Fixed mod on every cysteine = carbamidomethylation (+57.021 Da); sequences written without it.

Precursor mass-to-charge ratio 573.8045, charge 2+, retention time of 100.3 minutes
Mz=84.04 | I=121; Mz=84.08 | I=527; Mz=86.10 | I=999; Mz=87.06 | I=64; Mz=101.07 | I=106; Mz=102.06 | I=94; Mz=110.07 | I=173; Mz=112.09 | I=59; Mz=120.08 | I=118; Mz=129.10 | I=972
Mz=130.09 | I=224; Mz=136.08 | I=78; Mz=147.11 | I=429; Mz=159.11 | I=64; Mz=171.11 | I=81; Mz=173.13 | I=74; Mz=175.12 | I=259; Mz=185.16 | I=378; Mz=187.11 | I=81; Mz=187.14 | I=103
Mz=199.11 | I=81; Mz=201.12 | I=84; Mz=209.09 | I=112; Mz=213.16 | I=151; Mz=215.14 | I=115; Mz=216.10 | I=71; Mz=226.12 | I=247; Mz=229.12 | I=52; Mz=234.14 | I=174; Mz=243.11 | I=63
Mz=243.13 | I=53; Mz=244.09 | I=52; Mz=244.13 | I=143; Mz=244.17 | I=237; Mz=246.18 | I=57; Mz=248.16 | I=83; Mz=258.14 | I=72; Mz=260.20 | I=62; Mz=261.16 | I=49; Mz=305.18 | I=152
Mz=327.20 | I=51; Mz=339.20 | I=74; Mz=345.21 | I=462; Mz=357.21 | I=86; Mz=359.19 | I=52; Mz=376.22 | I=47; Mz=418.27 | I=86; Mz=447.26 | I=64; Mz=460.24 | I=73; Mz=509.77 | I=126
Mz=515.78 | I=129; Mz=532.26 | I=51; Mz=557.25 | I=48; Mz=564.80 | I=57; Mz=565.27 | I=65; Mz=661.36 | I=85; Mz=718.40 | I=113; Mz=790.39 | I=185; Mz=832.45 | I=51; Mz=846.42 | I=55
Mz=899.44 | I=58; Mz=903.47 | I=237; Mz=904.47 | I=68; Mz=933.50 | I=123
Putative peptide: DKLENELASK 99%
Modifications: none; Calculated monoisotopic mass: 1145.5928 Da; Precursor error: +1.4 ppm; Backbone bonds with an ion: 7 of 9; Order not fixed by the main ion series: D1-K2, N5-E6
Matched peaks: 84.04 Imm-E-H2O; 84.08 Imm-K-NH3; 86.10 Imm-L/I; 87.06 Imm-N; 102.06 Imm-E; 129.10 y1-H2O+; 130.09 y1-NH3+; 147.11 y1+; 226.12 b2-H2O+; 234.14 y2+; 244.13 b2+; 305.18 y3+; 339.20 b3-H2O+; 357.21 b3+; 418.27 y4+; 564.80 parent-H2O++; 661.36 y6+; 790.39 y7+; 903.47 y8+

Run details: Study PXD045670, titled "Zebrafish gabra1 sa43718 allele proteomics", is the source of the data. Sample species: Danio rerio. The proteins were cleaved with trypsin. The instrument was Q Exactive.